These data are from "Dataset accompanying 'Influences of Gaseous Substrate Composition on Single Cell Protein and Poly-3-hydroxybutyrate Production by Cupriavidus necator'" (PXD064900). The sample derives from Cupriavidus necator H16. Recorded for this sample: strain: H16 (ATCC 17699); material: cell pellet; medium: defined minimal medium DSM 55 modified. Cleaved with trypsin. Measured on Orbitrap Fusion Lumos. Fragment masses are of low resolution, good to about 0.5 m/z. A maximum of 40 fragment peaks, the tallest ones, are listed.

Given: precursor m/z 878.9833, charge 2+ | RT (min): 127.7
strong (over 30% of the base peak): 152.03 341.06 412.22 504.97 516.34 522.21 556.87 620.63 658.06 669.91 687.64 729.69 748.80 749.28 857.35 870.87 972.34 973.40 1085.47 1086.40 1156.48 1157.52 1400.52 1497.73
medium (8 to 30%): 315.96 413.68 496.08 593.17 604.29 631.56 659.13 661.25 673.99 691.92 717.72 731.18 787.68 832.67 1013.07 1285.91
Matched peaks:
mz,ion
516.34,y5
857.35,y8
972.34,y9
1085.47,y10
1156.48,y11
749.28,y14^2
870.87,precursor-NH3^2
973.40,y9+i
1086.40,y10+i
Possible identities:
* FLPDKAIDLIDQAAAR (99%)
Formula: C79H129N21O24; Calculated mass: 1755.9519 Da; Share of listed intensity explained: 33%; Bonds covered: 6 of 15; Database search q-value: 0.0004; Organism: Cupriavidus necator; Residues the ladder does not order: F1-L2, P3-K5, L9-D11, Q12-R16